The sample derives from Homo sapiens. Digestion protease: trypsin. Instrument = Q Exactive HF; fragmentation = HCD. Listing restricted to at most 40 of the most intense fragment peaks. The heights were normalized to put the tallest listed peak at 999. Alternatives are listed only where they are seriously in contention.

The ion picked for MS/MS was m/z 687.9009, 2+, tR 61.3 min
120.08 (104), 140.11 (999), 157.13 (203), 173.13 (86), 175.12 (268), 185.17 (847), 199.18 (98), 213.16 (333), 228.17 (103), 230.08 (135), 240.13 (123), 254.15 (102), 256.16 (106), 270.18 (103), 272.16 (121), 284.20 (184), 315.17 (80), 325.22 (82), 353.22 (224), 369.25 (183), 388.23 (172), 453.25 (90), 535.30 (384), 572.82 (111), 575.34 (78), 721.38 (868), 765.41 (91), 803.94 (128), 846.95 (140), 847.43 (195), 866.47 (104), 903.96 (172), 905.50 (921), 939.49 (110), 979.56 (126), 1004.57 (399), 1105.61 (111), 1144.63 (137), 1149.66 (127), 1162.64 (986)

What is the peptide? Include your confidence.
VLGTVK(+56.03)WFNVR
Match probability: 0.90
Also possible: none in contention

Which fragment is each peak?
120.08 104 immonium F
140.11 999 ?
157.13 203 ?
173.13 86 ?
175.12 268 y1
185.17 847 a2
199.18 98 ?
213.16 333 b2
228.17 103 ?
230.08 135 ?
240.13 123 ?
254.15 102 int. LGT-H2O
256.16 106 ?
270.18 103 b3
272.16 121 int. LGT
284.20 184 int. VK(+56.03)
315.17 80 ?
325.22 82 ?
353.22 224 b4-H2O
369.25 183 ?
388.23 172 y3
453.25 90 y6++
535.30 384 y4
572.82 111 y9-H2O++
575.34 78 ?
721.38 868 y5
765.41 91 ?
803.94 128 ?
846.95 140 ?
847.43 195 ?
866.47 104 ?
903.96 172 ?
905.50 921 y6
939.49 110 ?
979.56 126 ?
1004.57 399 y7
1105.61 111 y8
1144.63 137 y9-H2O
1149.66 127 ?
1162.64 986 y9

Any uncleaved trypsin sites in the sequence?
None were missed.

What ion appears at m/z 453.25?
You are looking at y6++ at m/z 453.25, which corresponds to the last 6 residues (KWFNVR), charge 2+.

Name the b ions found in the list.
b2 and b3.